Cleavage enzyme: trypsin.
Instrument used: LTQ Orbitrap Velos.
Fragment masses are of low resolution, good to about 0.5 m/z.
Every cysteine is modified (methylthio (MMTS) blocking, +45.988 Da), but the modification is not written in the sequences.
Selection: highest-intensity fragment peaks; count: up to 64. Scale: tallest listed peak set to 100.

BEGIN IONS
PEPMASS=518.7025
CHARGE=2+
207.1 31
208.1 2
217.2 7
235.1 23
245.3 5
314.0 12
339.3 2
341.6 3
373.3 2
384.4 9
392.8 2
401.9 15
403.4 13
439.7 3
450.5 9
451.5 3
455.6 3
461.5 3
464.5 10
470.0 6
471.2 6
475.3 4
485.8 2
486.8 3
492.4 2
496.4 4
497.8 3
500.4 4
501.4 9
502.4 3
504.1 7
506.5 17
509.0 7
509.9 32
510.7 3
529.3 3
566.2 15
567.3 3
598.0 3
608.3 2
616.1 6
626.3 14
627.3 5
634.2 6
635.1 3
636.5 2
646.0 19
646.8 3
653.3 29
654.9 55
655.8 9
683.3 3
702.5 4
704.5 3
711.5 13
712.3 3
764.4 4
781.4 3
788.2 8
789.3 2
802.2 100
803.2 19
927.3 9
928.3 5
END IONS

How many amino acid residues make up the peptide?
Its length is 8 residues.

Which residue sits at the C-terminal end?
Arginine, written R.

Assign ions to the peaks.
207.1 a2 | 217.2 b2-H2O | 235.1 b2 | 384.4 b3 | 401.9 y6^2 | 403.4 y3 | 509.9 prec-H2O^2 | 566.2 y4 | 567.3 y4 isotope | 616.1 b5-H2O | 634.2 b5 | 635.1 b5 isotope | 653.3 y5 | 802.2 y6 | 803.2 y6 isotope

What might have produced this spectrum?
SFCSYNNR - near certain

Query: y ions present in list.
y3, y4, y5 and y6.

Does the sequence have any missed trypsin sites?
None.

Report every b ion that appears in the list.
b2, b3 and b5.